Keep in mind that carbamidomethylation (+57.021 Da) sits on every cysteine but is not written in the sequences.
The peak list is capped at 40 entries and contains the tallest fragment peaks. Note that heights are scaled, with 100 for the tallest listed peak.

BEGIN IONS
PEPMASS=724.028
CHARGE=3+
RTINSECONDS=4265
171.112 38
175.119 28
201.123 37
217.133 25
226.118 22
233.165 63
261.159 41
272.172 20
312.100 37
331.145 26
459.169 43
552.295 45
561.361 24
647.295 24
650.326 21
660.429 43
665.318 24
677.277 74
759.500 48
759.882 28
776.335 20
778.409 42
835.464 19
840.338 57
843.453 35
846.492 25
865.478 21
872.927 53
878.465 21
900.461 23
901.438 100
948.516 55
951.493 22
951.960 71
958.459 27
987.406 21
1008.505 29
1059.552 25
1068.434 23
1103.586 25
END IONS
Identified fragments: none made
Peptide call: unknown

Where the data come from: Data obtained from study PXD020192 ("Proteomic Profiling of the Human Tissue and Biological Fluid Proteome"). Source organism: Homo sapiens. Pulverized frozen autopsy tissue extracted with 0.2% RapiGest in ammonium bicarbonate, pooled by tissue type, reduced with DTT, alkylated with iodoacetamide, trypsin digested; label-free LC-MS/MS on Q Exactive HF-X. The sample: material: frontal cortex; clinical group: normal. The protease used was trypsin. Dissociation method: HCD.